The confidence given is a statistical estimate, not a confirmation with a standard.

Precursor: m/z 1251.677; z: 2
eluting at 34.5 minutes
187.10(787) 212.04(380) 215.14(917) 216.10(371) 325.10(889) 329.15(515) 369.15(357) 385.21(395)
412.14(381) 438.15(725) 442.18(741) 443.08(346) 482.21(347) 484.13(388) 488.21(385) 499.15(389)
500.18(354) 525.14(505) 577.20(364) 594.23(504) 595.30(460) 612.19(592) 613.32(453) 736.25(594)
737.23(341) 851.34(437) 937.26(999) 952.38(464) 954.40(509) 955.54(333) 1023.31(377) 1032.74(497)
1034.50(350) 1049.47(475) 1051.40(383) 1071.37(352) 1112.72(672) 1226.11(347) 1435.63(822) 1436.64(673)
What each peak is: 488.21: y(4); 736.25: y(6) +TF; 851.34: y(7) +D; 952.38: y(8) +T; 1023.31: y(9) +A; 1435.63: y(13); 215.14: b(2) +TL; 442.18: b(4) +LN; 954.40: b(9); 525.14: b(5)-H2O; 612.19: b(6)-H2O; 1049.47: b(10)-H2O; 187.10: a(2); 737.23: y(6) M+1; 955.54: b(9) M+1; 1436.64: y(13) M+1
Proposed peptide: TLLNTSPNLLPITTATDTFNNLK (confident, 99%)
PTMs: none | Chemical formula: C111H184N28O37 | Explained intensity: 44% | Cleavages seen: 9 of 22 | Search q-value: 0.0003 | Observed mass: 2501.339 Da | Residues the ladder does not order: T1-L2, L3-N4, T5-L9, P11-T14, T18-F19, N20-K23

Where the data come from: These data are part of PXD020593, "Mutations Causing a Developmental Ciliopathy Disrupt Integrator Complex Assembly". Species listed for the study: Drosophila melanogaster and Homo sapiens. Conditions of this sample: strain: S2. Digestion enzyme: trypsin. Recorded on Orbitrap Fusion. MS2 resolution: low (0.5 m/z tolerance).